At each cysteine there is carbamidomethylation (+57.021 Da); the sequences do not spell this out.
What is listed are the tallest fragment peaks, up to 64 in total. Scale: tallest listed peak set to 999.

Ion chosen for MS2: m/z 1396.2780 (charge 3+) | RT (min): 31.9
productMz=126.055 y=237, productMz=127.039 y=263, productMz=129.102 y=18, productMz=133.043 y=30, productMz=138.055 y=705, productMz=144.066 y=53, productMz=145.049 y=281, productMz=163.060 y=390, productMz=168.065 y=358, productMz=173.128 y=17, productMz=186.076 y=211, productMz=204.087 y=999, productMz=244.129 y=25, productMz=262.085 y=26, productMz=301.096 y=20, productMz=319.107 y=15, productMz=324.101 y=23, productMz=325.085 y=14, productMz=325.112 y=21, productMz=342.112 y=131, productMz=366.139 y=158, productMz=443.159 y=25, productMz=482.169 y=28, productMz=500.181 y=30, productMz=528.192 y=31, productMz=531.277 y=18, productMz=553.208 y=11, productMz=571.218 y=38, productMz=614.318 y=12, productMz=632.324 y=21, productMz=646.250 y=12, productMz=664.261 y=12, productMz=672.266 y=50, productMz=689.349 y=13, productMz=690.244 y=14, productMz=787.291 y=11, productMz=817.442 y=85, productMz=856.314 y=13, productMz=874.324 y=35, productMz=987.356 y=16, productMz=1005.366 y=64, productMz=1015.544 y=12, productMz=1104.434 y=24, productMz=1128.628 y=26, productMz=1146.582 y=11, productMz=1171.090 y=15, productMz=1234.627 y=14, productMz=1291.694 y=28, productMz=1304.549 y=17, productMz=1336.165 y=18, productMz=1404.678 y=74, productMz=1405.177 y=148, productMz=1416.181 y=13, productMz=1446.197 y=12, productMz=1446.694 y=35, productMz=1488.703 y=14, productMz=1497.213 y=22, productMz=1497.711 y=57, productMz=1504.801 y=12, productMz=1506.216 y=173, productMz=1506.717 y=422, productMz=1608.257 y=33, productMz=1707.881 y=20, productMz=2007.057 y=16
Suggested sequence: TVDKSTGKPTLYN[+1378.4757]VSLVMSDTAGTCY (probable)
Formula: C172H280N32O83S2
Share of listed intensity explained: 73%
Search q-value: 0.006
Protein: Immunoglobulin mu heavy chain (P0DOX6)
Protein's organism: Homo sapiens
Precursor neutral mass: 4185.812 Da
Stretches of unproven order: T1-S5, P9-T10, N13-V14, S15-L16, C25-Y26
Explained peaks:
| m/z | ion |
|---|---|
| 133.043 | immonium C(cam) |
| 138.055 | ox HexNAc fragment |
| 144.066 | ox HexNAc fragment |
| 168.065 | ox HexNAc-2H2O |
| 173.128 | a2 |
| 186.076 | ox HexNAc-H2O |
| 204.087 | ox HexNAc |
| 244.129 | internal DK |
| 262.085 | internal TC |
| 301.096 | internal GTC-H2O |
| 319.107 | internal GTC |
| 324.101 | y2-H2O |
| 342.112 | y2 |
| 366.139 | ox HexHexNAc |
| 443.159 | y3 |
| 482.169 | y4-H2O |
| 500.181 | y4 |
| 528.192 | ox Hex2HexNAc |
| 531.277 | b5 |
| 553.208 | y5-H2O |
| 571.218 | y5 |
| 614.318 | b6-H2O |
| 632.324 | b6 |
| 672.266 | y6 |
| 689.349 | b7 |
| 787.291 | y7 |
| 817.442 | b8 |
| 856.314 | y8-H2O |
| 874.324 | y8 |
| 987.356 | y9-H2O |
| 1005.366 | y9 |
| 1015.544 | b10 |
| 1104.434 | y10 |
| 1128.628 | b11 |
| 1146.582 | b22-NH3^2+ |
| 1291.694 | b12 |
| 1304.549 | y12 |
| 1404.678 | Y0^2+ |
| 1405.177 | Y0^2+ isotope |
| 1504.801 | b14 |
| 1506.216 | Y1^2+ |
| 1506.717 | Y1^2+ isotope |

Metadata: Sample: Homo sapiens. Gel bands reduced (DTT), alkylated (iodoacetamide), in-gel trypsin digestion, optionally followed by endo Glu-C; C18 nanoHPLC (50 cm) coupled to Orbitrap Exploris 480, DDA Top20 HCD with HexNAc oxonium (204.087) triggered stepped-energy MS2. Conditions of this sample: material: B cell receptor immunoglobulin (gel band); isotype: IgM. Digestion was done with trypsin. Recorded on Orbitrap Exploris 480.